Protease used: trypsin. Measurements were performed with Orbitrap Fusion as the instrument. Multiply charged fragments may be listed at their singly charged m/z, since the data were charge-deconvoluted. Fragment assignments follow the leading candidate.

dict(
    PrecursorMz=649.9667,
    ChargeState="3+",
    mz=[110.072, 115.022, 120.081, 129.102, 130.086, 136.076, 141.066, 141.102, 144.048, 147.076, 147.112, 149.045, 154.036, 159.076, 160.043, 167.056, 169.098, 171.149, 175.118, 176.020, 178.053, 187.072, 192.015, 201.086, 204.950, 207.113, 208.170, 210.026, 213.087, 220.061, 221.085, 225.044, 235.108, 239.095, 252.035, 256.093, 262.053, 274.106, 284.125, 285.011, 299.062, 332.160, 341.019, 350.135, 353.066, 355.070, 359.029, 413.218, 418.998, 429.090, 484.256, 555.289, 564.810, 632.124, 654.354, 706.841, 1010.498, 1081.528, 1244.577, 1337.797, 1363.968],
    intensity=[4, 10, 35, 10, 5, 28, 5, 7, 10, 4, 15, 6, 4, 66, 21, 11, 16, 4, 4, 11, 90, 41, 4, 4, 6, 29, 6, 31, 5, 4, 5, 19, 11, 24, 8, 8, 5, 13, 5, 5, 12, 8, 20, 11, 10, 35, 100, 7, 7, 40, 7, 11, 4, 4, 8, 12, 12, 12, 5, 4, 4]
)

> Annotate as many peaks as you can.
- y(1) +K, 147.112
- y(3) +HE, 413.218
- y(3)²⁺, 207.113
- y(4) +A, 484.256
- y(5) +A, 555.289
- y(6) +V, 654.354
- y(9) +NNQ, 1010.498
- y(10) +A, 1081.528
- y(11) +Y, 1244.577
- y(13)²⁺ +PA, 706.841
- b(2) +DA, 187.072
- b(3) +S, 274.106
- y(1)-H2O, 129.102
- y(1)-NH3, 130.086
- b(3)-H2O, 256.093
- a(2), 159.076
- internal DPA, 284.125
- internal PAY, 332.160
- internal SFD, 350.135
- imm(H), 110.072
- imm(F), 120.081
- imm(Y), 136.076

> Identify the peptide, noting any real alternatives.
* DASFDPAYANNQVAAHEK (confidence 99%)

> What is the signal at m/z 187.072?
The ion observed at m/z 187.072 is b(2). It represents the first 2 residues (DA), charge 1+.